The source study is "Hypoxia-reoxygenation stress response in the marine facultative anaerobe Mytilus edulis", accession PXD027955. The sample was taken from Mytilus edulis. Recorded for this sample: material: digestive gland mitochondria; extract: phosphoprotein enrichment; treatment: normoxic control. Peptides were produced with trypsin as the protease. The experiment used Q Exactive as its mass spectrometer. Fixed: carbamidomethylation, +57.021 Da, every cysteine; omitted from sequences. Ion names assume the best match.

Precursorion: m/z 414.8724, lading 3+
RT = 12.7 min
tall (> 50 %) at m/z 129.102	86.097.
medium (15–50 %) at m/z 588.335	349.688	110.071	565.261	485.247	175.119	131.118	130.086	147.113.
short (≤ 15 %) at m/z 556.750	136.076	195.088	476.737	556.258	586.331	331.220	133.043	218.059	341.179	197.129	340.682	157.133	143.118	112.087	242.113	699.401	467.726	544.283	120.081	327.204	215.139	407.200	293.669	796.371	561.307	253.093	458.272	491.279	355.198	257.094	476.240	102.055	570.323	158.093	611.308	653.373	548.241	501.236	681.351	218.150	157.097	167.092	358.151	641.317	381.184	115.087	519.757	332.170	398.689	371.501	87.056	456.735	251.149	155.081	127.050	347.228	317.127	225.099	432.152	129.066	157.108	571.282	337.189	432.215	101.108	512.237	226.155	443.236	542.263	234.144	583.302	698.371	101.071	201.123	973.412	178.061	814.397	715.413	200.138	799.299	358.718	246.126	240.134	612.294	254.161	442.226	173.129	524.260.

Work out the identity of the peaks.
y1 at 175.12; y2 at 331.22; y4 at 561.31; y5 at 698.37; y5²⁺ at 349.69; y6²⁺ at 407.20; y7²⁺ at 456.74; y8²⁺ at 485.25; y9²⁺ at 565.26; y1-H2O at 157.11; y1-NH3 at 158.09; y3-NH3 at 443.24; y4-NH3 at 544.28; y5-H2O²⁺ at 340.68; y5-NH3²⁺ at 341.18; y6-NH3 at 796.37; y6-NH3²⁺ at 398.69; y8-H2O²⁺ at 476.24; y8-NH3²⁺ at 476.74; y9-H2O²⁺ at 556.26; y9-NH3²⁺ at 556.75; a2 at 246.13; internal GV-CO at 129.10; internal GV at 157.10; internal CG at 218.06; internal DH-CO at 225.10; internal DH at 253.09; internal CGV at 317.13; internal CGVD at 432.15; internal HTER at 524.26; Imm-L/I at 86.10; Imm-E at 102.06; Imm-H at 110.07; Imm-R-NH3 at 112.09; Imm-C(cam) at 133.04

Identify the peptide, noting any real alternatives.
#1 LCGVDHTERR (99%)